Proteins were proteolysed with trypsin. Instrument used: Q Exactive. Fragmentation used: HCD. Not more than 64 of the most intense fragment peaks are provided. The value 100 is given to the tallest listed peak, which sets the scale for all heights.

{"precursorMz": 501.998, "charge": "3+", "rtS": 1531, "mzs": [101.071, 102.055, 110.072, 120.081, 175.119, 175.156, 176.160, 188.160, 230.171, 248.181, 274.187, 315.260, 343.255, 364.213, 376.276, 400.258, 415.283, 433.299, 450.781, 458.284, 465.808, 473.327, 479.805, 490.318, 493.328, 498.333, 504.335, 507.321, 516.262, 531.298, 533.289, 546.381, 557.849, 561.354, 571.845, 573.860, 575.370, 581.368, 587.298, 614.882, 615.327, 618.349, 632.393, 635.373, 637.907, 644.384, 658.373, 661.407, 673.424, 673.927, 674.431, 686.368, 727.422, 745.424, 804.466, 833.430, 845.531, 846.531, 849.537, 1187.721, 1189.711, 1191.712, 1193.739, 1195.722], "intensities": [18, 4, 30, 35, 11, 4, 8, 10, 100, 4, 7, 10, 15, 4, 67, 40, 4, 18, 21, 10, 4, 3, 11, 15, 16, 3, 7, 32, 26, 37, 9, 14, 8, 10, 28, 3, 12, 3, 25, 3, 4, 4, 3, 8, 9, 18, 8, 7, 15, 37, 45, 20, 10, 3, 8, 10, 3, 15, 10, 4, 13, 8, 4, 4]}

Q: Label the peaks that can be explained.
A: 376.276 = y(1) +K(+229.16), 433.299 = y(2) +G, 546.381 = y(3) +I, 804.466 = y(5) +EE, 581.368 = y(6)++ +K(+229.16), 343.255 = b(1) +(+229.16)-L, 415.283 = b(3)++ +K(+229.16)E, 479.805 = b(4)++ +E, 315.260 = a(1), 102.055 = immonium E, 230.171 = tag ion

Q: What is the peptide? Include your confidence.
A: (+229.16)-LK(+229.16)EEIGK(+229.16)
Certainty: 0.95